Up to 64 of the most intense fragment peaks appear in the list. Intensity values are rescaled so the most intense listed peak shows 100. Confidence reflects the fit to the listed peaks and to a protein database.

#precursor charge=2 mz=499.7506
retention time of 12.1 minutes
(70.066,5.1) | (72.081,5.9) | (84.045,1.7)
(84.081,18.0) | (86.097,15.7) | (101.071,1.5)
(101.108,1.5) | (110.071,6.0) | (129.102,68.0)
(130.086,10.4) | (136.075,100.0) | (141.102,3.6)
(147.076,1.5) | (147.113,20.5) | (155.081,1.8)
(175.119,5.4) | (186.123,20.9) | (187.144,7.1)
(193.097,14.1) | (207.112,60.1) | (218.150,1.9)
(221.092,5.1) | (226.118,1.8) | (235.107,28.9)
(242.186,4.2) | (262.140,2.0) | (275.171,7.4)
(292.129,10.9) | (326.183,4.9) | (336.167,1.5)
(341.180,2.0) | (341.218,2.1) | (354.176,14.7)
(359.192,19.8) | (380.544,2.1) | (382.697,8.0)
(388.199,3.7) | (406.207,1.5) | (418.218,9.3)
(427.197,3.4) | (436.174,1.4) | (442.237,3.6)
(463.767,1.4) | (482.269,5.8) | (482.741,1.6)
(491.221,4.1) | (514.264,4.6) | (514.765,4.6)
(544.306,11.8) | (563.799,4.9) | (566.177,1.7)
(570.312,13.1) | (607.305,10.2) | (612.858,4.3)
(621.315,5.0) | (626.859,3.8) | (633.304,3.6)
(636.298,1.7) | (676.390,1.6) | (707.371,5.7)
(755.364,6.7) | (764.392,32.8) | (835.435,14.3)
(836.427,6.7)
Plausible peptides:
1. YAGYGKPDK - 99%
Modified residues: none; Formula: C46H67N11O14; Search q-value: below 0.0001; Protein match: Rieske domain-containing protein (A0A7M7H9V1); Location: 463-471; Precursor neutral mass: 997.487 Da
Peak annotations: 70.066 -> immonium P | 84.081 -> immonium K-NH3 | 101.108 -> immonium K | 129.102 -> y1-H2O | 130.086 -> y1-NH3 | 136.075 -> immonium Y | 147.113 -> y1 | 186.123 -> internal-GK | 193.097 -> internal-GY-CO | 207.112 -> a2 | 221.092 -> internal-GY | 235.107 -> b2 | 262.140 -> y2 | 292.129 -> b3 | 341.180 -> y3-H2O | 359.192 -> y3 | 382.697 -> y7 2+ | 406.207 -> internal-GYGK | 418.218 -> y8 2+ | 544.306 -> y5 | 707.371 -> y6 | 764.392 -> y7 | 835.435 -> y8

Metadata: Origin (species): Nasonia vitripennis. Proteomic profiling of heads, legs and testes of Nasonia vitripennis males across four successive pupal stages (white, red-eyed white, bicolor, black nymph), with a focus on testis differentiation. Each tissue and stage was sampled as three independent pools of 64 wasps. Digest: trypsin. Instrument = Q Exactive HF.